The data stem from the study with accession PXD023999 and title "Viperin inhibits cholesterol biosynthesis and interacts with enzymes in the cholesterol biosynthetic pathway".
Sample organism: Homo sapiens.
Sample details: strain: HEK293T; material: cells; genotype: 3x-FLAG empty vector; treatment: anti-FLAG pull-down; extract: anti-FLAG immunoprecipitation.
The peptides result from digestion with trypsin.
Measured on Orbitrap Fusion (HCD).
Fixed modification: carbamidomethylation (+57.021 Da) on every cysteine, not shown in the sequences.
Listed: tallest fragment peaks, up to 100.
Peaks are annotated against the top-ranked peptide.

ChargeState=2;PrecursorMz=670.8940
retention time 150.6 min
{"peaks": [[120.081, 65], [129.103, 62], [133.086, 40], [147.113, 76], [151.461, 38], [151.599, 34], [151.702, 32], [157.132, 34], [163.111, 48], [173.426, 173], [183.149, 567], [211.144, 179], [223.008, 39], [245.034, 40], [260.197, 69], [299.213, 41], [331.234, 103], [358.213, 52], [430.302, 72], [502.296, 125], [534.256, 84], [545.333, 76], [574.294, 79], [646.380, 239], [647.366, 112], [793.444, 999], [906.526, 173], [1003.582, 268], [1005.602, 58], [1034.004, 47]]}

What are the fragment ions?
120.08 -> imm. F, 129.10 -> y1-H2O, 147.11 -> y1, 183.15 -> internal IP-CO, 211.14 -> internal IP, 260.20 -> y2, 331.23 -> y3, 358.21 -> internal PIF, 430.30 -> y4, 502.30 -> y9++, 545.33 -> y5, 646.38 -> y6, 793.44 -> y7, 906.53 -> y8, 1003.58 -> y9

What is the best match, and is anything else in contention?
  [-17.0265]-QLIPIFTDVALK 99%

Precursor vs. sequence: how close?
The error is -1.3 ppm, given a calculated m/z of 670.8948.

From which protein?
General transcription factor 3C polypeptide 4 (GTF3C4, Q9UKN8), residues 449 to 460.

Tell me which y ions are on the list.
y1, y2, y3, y4, y5, y6, y7, y8 and y9.